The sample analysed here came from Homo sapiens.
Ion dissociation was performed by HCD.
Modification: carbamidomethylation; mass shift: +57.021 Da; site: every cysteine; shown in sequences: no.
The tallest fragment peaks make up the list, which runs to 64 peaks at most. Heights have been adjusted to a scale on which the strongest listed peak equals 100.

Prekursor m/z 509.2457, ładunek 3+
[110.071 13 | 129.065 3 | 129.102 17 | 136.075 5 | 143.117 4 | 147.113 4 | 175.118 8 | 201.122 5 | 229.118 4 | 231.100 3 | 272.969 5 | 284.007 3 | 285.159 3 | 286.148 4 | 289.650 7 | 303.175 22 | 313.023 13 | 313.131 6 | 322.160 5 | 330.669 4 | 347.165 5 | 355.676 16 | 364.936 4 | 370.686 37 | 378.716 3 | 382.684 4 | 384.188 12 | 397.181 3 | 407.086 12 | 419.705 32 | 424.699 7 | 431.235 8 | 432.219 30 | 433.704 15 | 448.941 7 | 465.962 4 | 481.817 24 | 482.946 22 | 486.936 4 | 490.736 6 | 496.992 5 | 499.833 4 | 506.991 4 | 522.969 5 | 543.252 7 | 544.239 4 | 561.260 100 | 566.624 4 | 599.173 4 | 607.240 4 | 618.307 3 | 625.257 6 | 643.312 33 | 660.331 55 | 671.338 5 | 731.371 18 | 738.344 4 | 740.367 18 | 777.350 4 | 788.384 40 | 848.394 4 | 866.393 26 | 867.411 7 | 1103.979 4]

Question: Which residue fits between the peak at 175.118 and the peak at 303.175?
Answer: Peak-to-peak difference 128.057; matches glutamine (Q), residue mass 128.059.

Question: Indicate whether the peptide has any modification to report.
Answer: No modification to report.

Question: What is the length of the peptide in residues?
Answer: 13 residues.

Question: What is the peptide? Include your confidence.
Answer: HKEDDLGAVEEQR (confidence 0.99)

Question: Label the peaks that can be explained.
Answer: 110.071 -> imm H, 129.065 -> internal GA, 175.118 -> y1, 201.122 -> internal DL-CO, 229.118 -> internal DL, 286.148 -> y2-NH3, 303.175 -> y2, 313.131 -> b5^2+, 322.160 -> y5-NH3^2+, 330.669 -> y5^2+, 424.699 -> b8-H2O^2+, 432.219 -> y3, 433.704 -> b8^2+, 543.252 -> y4-H2O, 544.239 -> y4-NH3, 561.260 -> y4, 607.240 -> b5-H2O, 625.257 -> b5, 643.312 -> y5-NH3, 660.331 -> y5, 731.371 -> y6, 738.344 -> b6, 777.350 -> b7-H2O, 788.384 -> y7, 848.394 -> b8-H2O, 866.393 -> b8

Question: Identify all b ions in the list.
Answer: b5, b6 and b8.

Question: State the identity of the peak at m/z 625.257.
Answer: m/z 625.257: b5, the first 5 residues (HKEDD), charge 1+.